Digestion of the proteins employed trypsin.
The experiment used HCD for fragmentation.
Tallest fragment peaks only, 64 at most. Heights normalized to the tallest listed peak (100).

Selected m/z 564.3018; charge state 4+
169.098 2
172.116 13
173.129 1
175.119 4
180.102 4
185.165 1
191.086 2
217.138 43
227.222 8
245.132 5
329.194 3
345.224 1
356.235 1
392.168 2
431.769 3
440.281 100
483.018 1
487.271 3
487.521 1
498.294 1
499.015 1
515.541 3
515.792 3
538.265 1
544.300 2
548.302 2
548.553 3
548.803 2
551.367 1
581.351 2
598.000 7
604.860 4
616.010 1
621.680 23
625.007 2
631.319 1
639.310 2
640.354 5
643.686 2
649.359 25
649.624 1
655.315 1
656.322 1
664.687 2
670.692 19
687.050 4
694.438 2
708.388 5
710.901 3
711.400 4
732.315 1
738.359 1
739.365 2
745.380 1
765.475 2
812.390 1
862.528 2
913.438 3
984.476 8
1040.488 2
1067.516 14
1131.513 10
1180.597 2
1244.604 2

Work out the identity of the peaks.
169.098 [int. PA] | 175.119 [y1] | 217.138 [a2] | 245.132 [b2] | 329.194 [y3] | 356.235 [y6++] | 392.168 [b3] | 431.769 [y8-NH3++] | 440.281 [y8++] | 548.302 [parent-CH4SO++++] | 548.553 [parent-CH4SO++++ 13C] | 548.803 [parent-CH4SO++++ 13C2] | 551.367 [int. PALLR] | 581.351 [y5-NH3] | 598.000 [y16+++] | 604.860 [y11++] | 621.680 [y17+++] | 670.692 [y18+++] | 694.438 [y6-NH3] | 708.388 [y19+++] | 710.901 [y13++] | 711.400 [y13++ 13C] | 765.475 [y7-NH3] | 862.528 [y8-NH3] | 913.438 [b8-H2O]

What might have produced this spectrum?
* MIM[+15.9949]ATNRPDTLDPALLRPGR 95%

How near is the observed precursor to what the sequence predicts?
The calculated m/z is 564.3003, so the error is +2.6 ppm.

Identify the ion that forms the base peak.
The peak at m/z 440.281 comes from y8++, that is, the last 8 residues (PALLRPGR), charge 2+.